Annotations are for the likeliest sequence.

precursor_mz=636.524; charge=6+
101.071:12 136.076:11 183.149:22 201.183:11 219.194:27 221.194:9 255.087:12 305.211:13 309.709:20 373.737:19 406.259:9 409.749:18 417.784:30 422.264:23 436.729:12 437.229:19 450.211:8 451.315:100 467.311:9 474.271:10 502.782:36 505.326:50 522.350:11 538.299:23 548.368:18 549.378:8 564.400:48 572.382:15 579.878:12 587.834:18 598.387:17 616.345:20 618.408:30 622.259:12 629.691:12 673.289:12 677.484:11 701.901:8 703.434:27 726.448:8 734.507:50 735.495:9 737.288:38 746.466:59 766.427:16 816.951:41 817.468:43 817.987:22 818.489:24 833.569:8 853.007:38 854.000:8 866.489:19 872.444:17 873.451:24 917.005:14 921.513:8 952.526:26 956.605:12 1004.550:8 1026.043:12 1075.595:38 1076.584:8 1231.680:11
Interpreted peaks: imm(Q) (101.071) | tag ion (305.211) | b(1) (406.259) | y(1) (451.315) | b(2) (505.326) | y(4)^2 (579.878) | y(2) (598.387) | b(3) (618.408) | y(6)^2 (701.901) | y(3) (726.448) | b(4) (746.466) | y(7)^2 (766.427) | y(8)^2 (816.951) | y(9)^2 (866.489) | y(10)^2 (917.005) | y(11)^2 (952.526) | b(6) (956.605) | y(12)^2 (1026.043) | y(13)^2 (1075.595)
Peptide call: [+304.2054]-TVLQPLPAPDNTIVM[+15.9949]ATVTEEDK[+304.2054]QFK[+304.2054]
Conf.: 99%
Runners-up: -
Modified residues: an iTRAQ 8-plex tag on the N-terminus, oxidation on M15, an iTRAQ 8-plex tag on K23 and an iTRAQ 8-plex tag on K26; Elemental formula: C149[13C]21H281N40[15N]3O52S; Theoretical neutral mass: 3813.1002 Da; Share of listed intensity explained: 37%; Cleavages seen: 17 of 25; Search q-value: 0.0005; Source protein: 60S ribosomal protein L13 (PTTT1_LOCUS20560, A0A8J9X4C2); Protein positions: 118-143; Species: Phaeodactylum tricornutum; Observed mass: 3813.100 Da; Order taken from the database: P5-L6, P7-I13, E21-D22

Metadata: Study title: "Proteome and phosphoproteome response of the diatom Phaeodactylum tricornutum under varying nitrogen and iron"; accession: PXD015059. The origin of the sample is Phaeodactylum tricornutum. Trypsin digestion, iTRAQ 8-plex labelling, fractionation, IMAC phosphopeptide enrichment for phospho runs, LC-MS/MS on LTQ Orbitrap Velos or Velos Pro. Experimental condition: material: cells. Peptides were generated by digestion with trypsin. The mass spectrometer was LTQ Orbitrap Velos.